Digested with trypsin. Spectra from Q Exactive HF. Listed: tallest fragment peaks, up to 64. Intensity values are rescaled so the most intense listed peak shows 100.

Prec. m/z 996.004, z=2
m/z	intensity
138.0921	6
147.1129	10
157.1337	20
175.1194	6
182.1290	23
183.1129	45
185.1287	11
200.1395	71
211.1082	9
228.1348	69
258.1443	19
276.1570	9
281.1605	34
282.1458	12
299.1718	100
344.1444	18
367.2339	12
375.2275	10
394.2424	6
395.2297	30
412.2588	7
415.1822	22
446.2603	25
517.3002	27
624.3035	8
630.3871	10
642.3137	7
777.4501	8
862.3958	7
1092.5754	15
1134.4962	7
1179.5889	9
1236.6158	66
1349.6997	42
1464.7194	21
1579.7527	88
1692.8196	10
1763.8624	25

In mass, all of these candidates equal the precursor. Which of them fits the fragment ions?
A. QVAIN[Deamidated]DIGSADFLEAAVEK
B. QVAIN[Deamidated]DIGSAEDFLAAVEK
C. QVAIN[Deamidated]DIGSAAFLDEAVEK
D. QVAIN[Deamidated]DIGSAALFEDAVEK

Select B (QVAIN[Deamidated]DIGSAEDFLAAVEK). Count the b and y ions that match: 17 for A, 19 for B, 16 for C and 16 for D.

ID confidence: 99%
Peak assignments: y_1 at 147.1129 | int(AI-CO) at 157.1337 | int(AI) at 185.1287 | a_2 at 200.1395 | b_2-NH3 at 211.1082 | b_2 at 228.1348 | y_2-H2O at 258.1443 | y_2 at 276.1570 | b_3-H2O at 281.1605 | b_3-NH3 at 282.1458 | b_3 at 299.1718 | int(IN[Deamidated]D) at 344.1444 | y_3 at 375.2275 | b_4-H2O at 394.2424 | b_4-NH3 at 395.2297 | b_4 at 412.2588 | int(AIN[Deamidated]D) at 415.1822 | y_4 at 446.2603 | y_5 at 517.3002 | b_6-H2O at 624.3035 | y_6 at 630.3871 | b_6 at 642.3137 | y_7 at 777.4501 | y_10 at 1092.5754 | y_11 at 1179.5889 | y_12 at 1236.6158 | y_13 at 1349.6997 | y_14 at 1464.7194 | y_15 at 1579.7527 | y_16 at 1692.8196 | y_17 at 1763.8624